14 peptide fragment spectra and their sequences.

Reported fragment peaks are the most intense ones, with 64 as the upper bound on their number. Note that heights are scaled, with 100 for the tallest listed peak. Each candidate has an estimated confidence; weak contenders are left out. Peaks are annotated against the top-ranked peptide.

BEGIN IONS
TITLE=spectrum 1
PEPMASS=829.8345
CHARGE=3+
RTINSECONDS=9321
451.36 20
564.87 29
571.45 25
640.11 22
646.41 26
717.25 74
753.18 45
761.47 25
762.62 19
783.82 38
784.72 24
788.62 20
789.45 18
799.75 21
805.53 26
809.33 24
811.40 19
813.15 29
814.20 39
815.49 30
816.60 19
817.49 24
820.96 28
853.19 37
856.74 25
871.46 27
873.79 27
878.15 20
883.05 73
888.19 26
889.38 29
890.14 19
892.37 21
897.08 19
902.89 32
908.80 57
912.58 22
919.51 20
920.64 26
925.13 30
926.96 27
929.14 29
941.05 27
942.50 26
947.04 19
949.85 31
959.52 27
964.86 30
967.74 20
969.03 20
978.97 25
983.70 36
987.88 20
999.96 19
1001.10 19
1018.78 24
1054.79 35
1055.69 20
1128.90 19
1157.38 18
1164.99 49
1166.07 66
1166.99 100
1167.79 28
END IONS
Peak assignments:
571.45 y5
783.82 y7 +VL
912.58 y8 +E
983.70 y9 +A
1054.79 y10 +A
1128.90 b4
753.18 b8 2+
788.62 b9 2+ +A
853.19 b10 2+ +E
902.89 b11 2+ +V
959.52 b12 2+ +L
987.88 b13 2+ +G
1157.38 b16 2+ +LIL
784.72 y7 iso1
1055.69 y10 iso1
Top candidate: (tmtpro)-YK(tmtpro)EVYAAAAEVLGLILR
Match confidence: 0.99

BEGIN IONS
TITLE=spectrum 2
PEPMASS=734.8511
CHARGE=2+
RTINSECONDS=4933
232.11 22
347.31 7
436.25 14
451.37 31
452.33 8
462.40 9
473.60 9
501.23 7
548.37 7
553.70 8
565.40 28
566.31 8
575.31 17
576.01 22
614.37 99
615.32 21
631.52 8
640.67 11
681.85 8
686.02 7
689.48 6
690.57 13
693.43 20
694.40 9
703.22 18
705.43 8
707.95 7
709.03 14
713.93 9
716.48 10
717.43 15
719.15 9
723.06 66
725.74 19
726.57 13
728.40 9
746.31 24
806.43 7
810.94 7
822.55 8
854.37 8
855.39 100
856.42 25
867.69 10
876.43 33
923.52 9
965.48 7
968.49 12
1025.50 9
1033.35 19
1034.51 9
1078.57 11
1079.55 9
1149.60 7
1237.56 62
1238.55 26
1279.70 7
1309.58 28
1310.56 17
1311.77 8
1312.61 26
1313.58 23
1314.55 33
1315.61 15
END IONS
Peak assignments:
232.11 y2 +GR
347.31 y3 +D
501.23 y5 +GP
614.37 y6 +L
1033.35 y10
436.25 b1 +(tmtpro)-M
855.39 b5
968.49 b6 +L
1025.50 b7 +G
1237.56 b9 +PD
725.74 precursor-H2O 2+
615.32 y6 iso1
856.42 b5 iso1
1034.51 y10 iso1
1238.55 b9 iso1
Top candidate: (tmtpro)-MSGC(cam)DLGPDGR
Match confidence: 0.98

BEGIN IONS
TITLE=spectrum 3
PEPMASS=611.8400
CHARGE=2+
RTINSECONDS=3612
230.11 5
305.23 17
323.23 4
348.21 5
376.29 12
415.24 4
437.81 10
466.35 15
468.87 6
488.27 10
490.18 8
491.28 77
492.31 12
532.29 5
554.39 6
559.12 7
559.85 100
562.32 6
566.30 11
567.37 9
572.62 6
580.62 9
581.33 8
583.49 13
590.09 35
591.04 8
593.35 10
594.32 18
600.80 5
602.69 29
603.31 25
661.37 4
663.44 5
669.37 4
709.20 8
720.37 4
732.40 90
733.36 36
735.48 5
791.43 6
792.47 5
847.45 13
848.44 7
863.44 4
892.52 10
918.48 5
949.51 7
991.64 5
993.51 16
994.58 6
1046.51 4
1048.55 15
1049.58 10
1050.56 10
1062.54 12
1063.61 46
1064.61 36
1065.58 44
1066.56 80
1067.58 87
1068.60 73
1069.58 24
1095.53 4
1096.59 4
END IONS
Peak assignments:
661.37 y7
732.40 y8 +A
847.45 y9 +D
376.29 b1 +(tmtpro)-A
491.28 b2 +D
562.32 b3 +A
663.44 b4 +T
720.37 b5 +G
791.43 b6 +A
892.52 b7 +T
949.51 b8 +G
1048.55 b9 +V
348.21 a1
602.69 precursor-H2O 2+
492.31 b2 iso1
733.36 y8 iso1
848.44 y9 iso1
1049.58 b9 iso1
Top candidate: (tmtpro)-ADATGATGVR
Match confidence: 0.99

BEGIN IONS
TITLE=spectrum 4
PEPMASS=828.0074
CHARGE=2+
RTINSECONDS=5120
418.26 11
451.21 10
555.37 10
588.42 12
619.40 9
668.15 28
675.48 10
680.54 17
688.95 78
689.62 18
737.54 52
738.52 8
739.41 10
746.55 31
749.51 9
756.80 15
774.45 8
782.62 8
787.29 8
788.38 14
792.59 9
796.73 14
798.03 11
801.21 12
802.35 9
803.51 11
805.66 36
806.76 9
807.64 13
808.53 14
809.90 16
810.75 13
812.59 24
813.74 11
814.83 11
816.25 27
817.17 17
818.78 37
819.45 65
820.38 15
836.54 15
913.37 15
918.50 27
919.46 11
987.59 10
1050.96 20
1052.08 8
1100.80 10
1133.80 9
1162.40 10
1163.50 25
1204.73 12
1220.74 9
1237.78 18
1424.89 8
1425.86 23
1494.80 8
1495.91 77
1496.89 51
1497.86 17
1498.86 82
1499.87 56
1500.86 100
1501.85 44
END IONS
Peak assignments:
451.21 y1 +K(tmtpro)
588.42 y2 +H
788.38 y4 +SL
987.59 y6 +AQ
1100.80 y7 +L
1237.78 y8 +H
619.40 y8 2+
418.26 b1 +(tmtpro)-I
555.37 b2 +H
739.41 b4 +LA
1204.73 b8
1220.74 y8-NH3
818.78 precursor-H2O 2+
Top candidate: (tmtpro)-IHLAQSLHK(tmtpro)
Match confidence: 0.98

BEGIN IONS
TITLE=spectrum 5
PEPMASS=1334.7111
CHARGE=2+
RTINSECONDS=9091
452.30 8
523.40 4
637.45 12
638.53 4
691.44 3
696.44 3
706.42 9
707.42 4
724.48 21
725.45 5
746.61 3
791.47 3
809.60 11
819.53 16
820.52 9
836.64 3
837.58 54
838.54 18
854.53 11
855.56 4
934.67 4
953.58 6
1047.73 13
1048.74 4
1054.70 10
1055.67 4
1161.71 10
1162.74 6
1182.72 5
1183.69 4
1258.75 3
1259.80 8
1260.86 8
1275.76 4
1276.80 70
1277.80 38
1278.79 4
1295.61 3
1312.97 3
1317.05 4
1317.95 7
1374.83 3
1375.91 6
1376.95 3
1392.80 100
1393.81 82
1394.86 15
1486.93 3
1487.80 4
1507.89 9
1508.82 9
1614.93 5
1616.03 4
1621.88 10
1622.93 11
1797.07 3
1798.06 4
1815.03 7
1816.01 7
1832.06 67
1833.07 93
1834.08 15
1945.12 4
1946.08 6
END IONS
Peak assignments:
691.44 y6
854.53 y7 +Y
953.58 y8 +V
1054.70 y9 +T
1182.72 y10 +Q
1392.80 y12 +PL
1507.89 y13 +D
1621.88 y14 +N
1832.06 y16 +PI
1945.12 y17 +L
452.30 b1 +(tmtpro)-F
523.40 b2 +A
637.45 b3 +N
724.48 b4 +S
837.58 b5 +L
934.67 b6 +P
1047.73 b7 +I
1161.71 b8 +N
1276.80 b9 +D
1486.93 b11 +PL
1614.93 b12 +Q
836.64 y7-H2O
1374.83 y12-H2O
1375.91 y12-NH3
706.42 b4-H2O
819.53 b5-H2O
1258.75 b9-H2O
1259.80 b9-NH3
1797.07 b14-H2O
1798.06 b14-NH3
696.44 a4
809.60 a5
638.53 b3 iso1
725.45 b4 iso1
838.54 b5 iso1
855.56 y7 iso1
1048.74 b7 iso1
1055.67 y9 iso1
1162.74 b8 iso1
1183.69 y10 iso1
1260.86 b9-NH3 iso1
1277.80 b9 iso1
1376.95 y12-NH3 iso1
1393.81 y12 iso1
1487.80 b11 iso1
1508.82 y13 iso1
1616.03 b12 iso1
1622.93 y14 iso1
1833.07 y16 iso1
1946.08 y17 iso1
Top candidate: (tmtpro)-FANSLPINDPLQTVYQLMSGR
Match confidence: 0.99

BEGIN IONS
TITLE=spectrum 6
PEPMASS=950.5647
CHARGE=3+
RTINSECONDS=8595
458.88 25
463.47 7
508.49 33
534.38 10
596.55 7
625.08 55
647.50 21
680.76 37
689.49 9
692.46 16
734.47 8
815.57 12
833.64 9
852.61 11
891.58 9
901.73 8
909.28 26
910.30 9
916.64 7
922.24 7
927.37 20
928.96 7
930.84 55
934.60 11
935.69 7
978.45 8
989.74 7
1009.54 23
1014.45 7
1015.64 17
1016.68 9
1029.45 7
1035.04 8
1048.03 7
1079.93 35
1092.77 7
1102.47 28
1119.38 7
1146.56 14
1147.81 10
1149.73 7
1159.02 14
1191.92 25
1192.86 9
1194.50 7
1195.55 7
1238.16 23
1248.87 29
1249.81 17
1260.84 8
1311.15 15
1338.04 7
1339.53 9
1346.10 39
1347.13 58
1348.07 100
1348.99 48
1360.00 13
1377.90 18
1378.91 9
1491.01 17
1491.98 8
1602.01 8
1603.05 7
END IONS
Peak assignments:
692.46 y4
1191.92 y8
596.55 y8 2+
1248.87 y9 +G
625.08 y9 2+
1377.90 y10 +E
689.49 y10 2+
1491.01 y11 +I
852.61 y13 2+ +NV
909.28 y14 2+ +L
1009.54 y16 2+ +TV
1102.47 y18 2+ +SV
1159.02 y19 2+ +I
1194.50 y20 2+ +A
1238.16 y21 2+ +S
463.47 b2 +(tmtpro)-AS
534.38 b3 +A
647.50 b4 +I
734.47 b5 +S
833.64 b6 +V
934.60 b7 +T
1260.84 b10 +VLN
1360.00 b11 +V
680.76 b11 2+
1602.01 b13 +IE
1079.93 b18 2+
1149.73 y19-H2O 2+
815.57 b6-H2O
916.64 b7-H2O
1015.64 b8-H2O
1119.38 b19-H2O 2+
935.69 b7 iso1
1016.68 b8-H2O iso1
1192.86 y8 iso1
1249.81 y9 iso1
1378.91 y10 iso1
1491.98 y11 iso1
1603.05 b13 iso1
Top candidate: (tmtpro)-ASAISVTVLNVIEGPVFRPGSK(tmtpro)
Match confidence: 0.99

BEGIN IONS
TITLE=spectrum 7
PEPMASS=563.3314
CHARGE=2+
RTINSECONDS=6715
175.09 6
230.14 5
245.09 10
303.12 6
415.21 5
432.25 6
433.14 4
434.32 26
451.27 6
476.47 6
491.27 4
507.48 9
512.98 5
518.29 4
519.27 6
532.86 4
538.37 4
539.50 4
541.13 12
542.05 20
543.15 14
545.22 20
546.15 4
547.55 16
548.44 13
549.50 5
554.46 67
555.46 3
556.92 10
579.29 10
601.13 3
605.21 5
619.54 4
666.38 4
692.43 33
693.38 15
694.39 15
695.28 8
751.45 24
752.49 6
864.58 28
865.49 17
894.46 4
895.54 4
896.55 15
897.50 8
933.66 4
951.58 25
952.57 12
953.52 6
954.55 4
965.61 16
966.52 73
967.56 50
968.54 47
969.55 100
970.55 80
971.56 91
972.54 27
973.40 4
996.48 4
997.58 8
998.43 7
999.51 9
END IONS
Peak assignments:
175.09 y1 +R
432.25 y4 +GIS
579.29 y5 +F
692.43 y6 +I
434.32 b1 +(tmtpro)-E
547.55 b2 +I
694.39 b3 +F
751.45 b4 +G
864.58 b5 +I
951.58 b6 +S
245.09 y2-NH3
415.21 y4-NH3
933.66 b6-H2O
666.38 a3
554.46 precursor-H2O 2+
693.38 y6 iso1
695.28 b3 iso1
752.49 b4 iso1
865.49 b5 iso1
952.57 b6 iso1
Top candidate: (tmtpro)-EIFGISR
Match confidence: 0.99

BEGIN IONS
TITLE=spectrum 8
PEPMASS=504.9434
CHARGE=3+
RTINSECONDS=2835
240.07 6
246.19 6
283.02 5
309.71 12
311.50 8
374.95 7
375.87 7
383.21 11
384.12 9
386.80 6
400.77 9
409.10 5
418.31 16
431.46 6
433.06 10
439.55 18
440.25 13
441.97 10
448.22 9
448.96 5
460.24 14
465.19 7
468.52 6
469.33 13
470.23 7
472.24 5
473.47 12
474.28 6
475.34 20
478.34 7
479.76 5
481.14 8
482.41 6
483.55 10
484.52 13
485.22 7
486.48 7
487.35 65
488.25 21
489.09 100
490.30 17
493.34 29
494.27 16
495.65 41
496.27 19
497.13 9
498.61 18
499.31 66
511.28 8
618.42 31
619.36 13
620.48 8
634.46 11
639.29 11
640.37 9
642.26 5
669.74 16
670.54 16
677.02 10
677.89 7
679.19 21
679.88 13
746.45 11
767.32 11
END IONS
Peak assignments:
246.19 y2 +AR
383.21 y3 +H
511.28 y4 +Q
639.29 y5 +Q
767.32 y6 +Q
448.22 y7 2+ +Q
418.31 b1 +(tmtpro)-L
489.09 b2 +A
618.42 b3 +E
746.45 b4 +Q
634.46 b8 2+
499.31 precursor-H2O 3+
619.36 b3 iso1
Top candidate: (tmtpro)-LAEQQQQHAR
Match confidence: 0.99

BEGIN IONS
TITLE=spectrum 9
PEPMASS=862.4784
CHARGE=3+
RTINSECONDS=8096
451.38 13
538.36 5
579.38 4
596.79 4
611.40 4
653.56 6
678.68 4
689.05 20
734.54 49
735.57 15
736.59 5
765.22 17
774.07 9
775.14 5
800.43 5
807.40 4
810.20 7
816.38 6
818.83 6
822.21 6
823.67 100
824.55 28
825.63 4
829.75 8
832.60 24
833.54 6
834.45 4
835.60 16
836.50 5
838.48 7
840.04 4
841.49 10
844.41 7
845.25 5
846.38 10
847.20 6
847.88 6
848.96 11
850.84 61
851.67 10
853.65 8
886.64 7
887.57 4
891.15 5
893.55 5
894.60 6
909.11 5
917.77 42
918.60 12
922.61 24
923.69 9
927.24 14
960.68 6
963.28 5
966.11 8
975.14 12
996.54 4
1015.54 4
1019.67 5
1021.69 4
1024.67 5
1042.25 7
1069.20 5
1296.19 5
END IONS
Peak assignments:
451.38 y1 +K(tmtpro)
538.36 y2 +S
734.54 y4 +PV
835.60 y5 +T
922.61 y6 +S
1021.69 y7 +V
927.24 y15 2+
653.56 b9 2+
689.05 b10 2+ +A
832.60 b13 2+ +STV
975.14 b16 2+ +STP
1024.67 b17 2+ +V
774.07 b12-H2O 2+
823.67 b13-H2O 2+
917.77 b15-H2O 2+
735.57 y4 iso1
836.50 y5 iso1
923.69 y6 iso1
Top candidate: (tmtpro)-IDLSSENELASTVSTPVSK(tmtpro)
Match confidence: 0.90

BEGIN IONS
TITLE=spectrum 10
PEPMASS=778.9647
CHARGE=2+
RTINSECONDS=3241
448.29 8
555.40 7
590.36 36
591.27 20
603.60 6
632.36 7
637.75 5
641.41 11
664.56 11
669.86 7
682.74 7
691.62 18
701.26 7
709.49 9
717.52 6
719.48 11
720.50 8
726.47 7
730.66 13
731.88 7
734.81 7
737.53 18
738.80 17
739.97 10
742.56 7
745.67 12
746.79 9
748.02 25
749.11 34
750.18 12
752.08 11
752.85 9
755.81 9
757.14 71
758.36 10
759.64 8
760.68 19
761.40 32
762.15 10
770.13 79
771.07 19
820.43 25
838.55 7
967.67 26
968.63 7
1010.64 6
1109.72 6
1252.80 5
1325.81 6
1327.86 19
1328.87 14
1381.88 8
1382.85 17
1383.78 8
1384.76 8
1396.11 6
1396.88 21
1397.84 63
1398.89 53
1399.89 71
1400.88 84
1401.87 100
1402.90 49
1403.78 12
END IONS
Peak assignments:
448.29 y4
590.36 y6 +AA
719.48 y7 +E
820.43 y8 +T
737.53 b1 +(tmtpro)-K(tmtpro)
838.55 b2 +T
967.67 b3 +E
1109.72 b5 +AA
555.40 b5 2+
641.41 b7 2+ +AT
1382.85 b8 +T
709.49 a1
1010.64 a4
770.13 precursor-H2O 2+
968.63 b3 iso1
1383.78 b8 iso1
Top candidate: (tmtpro)-K(tmtpro)TEAAATTR
Match confidence: 0.99

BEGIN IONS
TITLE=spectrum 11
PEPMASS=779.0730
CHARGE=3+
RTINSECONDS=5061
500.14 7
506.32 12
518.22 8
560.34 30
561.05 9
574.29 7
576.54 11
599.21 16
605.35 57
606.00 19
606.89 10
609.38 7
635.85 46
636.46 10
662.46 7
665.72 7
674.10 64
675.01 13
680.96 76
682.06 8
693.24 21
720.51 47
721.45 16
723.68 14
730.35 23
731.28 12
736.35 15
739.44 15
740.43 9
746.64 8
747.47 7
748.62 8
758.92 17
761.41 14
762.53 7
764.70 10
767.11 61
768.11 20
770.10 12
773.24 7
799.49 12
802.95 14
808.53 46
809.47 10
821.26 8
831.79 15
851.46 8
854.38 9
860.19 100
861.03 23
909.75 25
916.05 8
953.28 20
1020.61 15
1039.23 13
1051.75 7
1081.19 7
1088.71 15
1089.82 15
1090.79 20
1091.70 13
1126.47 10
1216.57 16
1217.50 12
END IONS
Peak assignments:
720.51 y6
723.68 y10 2+
767.11 y11 2+ +S
831.79 y12 2+ +E
860.19 y13 2+ +G
909.75 y14 2+ +V
953.28 y15 2+ +S
635.85 y15 3+
1039.23 y17 2+ +GD
693.24 y17 3+
736.35 y18 3+ +E
518.22 b5
1126.47 b11
808.53 b13 2+ +GK(tmtpro)
1081.19 b18 2+
500.14 b5-H2O
599.21 b6-H2O
605.35 y8 2+ or y5-H2O
773.24 precursor-H2O 3+
721.45 y6 iso1
Top candidate: (ac)-SEGDSVGESVHGK(tmtpro)PSVVYR
Match confidence: 0.99

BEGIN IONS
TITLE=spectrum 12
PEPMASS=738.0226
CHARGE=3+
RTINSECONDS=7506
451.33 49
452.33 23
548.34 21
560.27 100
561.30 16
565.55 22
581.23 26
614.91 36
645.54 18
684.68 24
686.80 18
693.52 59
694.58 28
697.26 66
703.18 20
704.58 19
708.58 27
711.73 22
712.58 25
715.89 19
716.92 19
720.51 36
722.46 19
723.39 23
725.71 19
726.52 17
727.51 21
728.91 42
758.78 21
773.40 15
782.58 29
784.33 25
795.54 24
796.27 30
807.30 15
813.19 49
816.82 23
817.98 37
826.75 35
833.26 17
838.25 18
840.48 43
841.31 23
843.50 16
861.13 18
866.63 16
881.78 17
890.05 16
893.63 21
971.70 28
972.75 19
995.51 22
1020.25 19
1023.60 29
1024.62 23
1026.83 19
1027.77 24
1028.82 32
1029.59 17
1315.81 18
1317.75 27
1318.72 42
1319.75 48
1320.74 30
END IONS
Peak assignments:
560.27 y4
697.26 y5 +H
784.33 y6 +S
686.80 y11 2+
816.82 y13 2+ +LF
693.52 b3 +(tmtpro)-FQL
840.48 b4 +F
614.91 b7 2+ +MQE
826.75 b11 2+
817.98 b11-H2O 2+
561.30 y4 iso1
694.58 b3 iso1
841.31 b4 iso1
Top candidate: (tmtpro)-FQLFMQEAESHPQC(cam)R
Match confidence: 0.99

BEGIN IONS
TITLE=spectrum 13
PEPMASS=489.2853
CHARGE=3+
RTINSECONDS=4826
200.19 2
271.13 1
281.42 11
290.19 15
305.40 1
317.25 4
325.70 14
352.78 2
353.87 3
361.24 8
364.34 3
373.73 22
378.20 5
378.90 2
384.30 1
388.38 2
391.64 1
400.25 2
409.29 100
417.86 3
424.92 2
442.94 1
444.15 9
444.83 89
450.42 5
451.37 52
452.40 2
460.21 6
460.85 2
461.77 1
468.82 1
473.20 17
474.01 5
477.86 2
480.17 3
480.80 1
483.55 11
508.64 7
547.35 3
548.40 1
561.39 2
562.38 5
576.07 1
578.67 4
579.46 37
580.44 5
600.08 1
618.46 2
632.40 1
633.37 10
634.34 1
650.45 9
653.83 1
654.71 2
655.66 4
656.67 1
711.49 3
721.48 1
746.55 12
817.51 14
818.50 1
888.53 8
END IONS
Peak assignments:
451.37 y1 +K(tmtpro)
711.49 y3 +ME
460.21 y5 2+ +AH
547.35 b2 +(tmtpro)-LE
618.46 b3 +A
378.20 b4 2+ +H
444.15 b5 2+ +M
562.38 y2-H2O
483.55 precursor-H2O 3+
452.40 y1 iso1
548.40 b2 iso1
Top candidate: (tmtpro)-LEAHMEK(tmtpro)
Match confidence: 0.98

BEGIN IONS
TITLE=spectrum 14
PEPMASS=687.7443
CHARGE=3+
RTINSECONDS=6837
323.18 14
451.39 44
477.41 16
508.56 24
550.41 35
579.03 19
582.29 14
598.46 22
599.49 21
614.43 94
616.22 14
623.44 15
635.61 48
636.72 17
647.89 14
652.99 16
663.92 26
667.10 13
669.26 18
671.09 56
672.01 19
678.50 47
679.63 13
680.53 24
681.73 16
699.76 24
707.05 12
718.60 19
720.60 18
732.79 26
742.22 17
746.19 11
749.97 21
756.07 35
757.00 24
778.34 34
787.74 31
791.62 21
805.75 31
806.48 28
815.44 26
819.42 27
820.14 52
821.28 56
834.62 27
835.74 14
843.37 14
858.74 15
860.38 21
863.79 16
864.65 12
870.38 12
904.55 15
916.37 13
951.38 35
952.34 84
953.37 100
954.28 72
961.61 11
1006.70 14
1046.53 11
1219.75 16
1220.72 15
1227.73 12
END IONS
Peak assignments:
451.39 y1 +K(tmtpro)
598.46 y2 +F
834.62 y4 +VH
1046.53 y6 +PD
805.75 y8 2+ +K(tmtpro)M
508.56 b3 2+ +(tmtpro)-FK(tmtpro)M
1227.73 b5 +PD
614.43 b5 2+
663.92 b6 2+ +V
732.79 b7 2+ +H
835.74 y4 iso1
Top candidate: (tmtpro)-FK(tmtpro)MPDVHFK(tmtpro)
Match confidence: 0.90

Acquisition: Origin (species): Homo sapiens. Conditions of this sample: strain: HEK293A; material: cells; extract: streptavidin pulldown of biotinylated proteins; multiplexed conditions: Galphaq(Q209L)-TurboID, Galphaq(wild type)-TurboID, TurboID-CaaX control. The digest was prepared with trypsin. Spectra from Orbitrap Fusion, fragmentation method CID. MS2 resolution: low (0.5 m/z tolerance).